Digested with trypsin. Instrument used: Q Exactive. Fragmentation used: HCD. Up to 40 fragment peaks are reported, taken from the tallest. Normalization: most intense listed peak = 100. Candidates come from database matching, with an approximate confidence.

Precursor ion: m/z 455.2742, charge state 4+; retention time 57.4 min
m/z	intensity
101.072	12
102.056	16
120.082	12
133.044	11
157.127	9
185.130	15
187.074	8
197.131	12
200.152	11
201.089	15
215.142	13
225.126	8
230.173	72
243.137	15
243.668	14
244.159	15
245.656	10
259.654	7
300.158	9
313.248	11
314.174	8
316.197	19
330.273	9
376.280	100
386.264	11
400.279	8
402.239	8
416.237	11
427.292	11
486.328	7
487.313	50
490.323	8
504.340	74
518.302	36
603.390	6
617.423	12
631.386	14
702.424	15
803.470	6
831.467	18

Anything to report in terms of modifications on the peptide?
Yes, the peptide bears carbamidomethylation on C1, a TMT 6/10/11-plex tag on K2 and a TMT 6/10/11-plex tag on K12.

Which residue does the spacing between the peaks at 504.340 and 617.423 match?
That is a gap of 113.083, so it matches leucine or isoleucine (L/I) (residue mass 113.084).

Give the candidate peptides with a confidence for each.
C[+57.0215]K[+229.1629]LAELEGALQK[+229.1629] (0.99)

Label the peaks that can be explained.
{"101.072": "immonium Q", "102.056": "immonium E", "133.044": "a(1)", "185.130": "internal LA", "187.074": "internal EG", "201.089": "internal AE", "215.142": "internal EL-CO", "225.126": "internal EL-H2O", "230.173": "intact tag", "243.137": "internal EL", "244.159": "y(2)-NH3²⁺", "259.654": "b(2)²⁺", "300.158": "internal LEG", "314.174": "internal LAE", "316.197": "b(3)²⁺", "376.280": "y(1)", "416.237": "b(5)²⁺", "486.328": "y(2)-H2O", "487.313": "y(2)-NH3", "504.340": "y(2)", "518.302": "b(2)", "603.390": "a(3)", "617.423": "y(3)", "631.386": "b(3)", "702.424": "b(4)", "803.470": "a(5)", "831.467": "b(5)"}

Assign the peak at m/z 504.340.
m/z 504.340 is labelled y(2), which refers to the last 2 residues (QK), charge 1+.

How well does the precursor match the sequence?
Compared with the calculated m/z (455.2694), the error amounts to +10.5 ppm.

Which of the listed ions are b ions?
b2, b3, b4 and b5.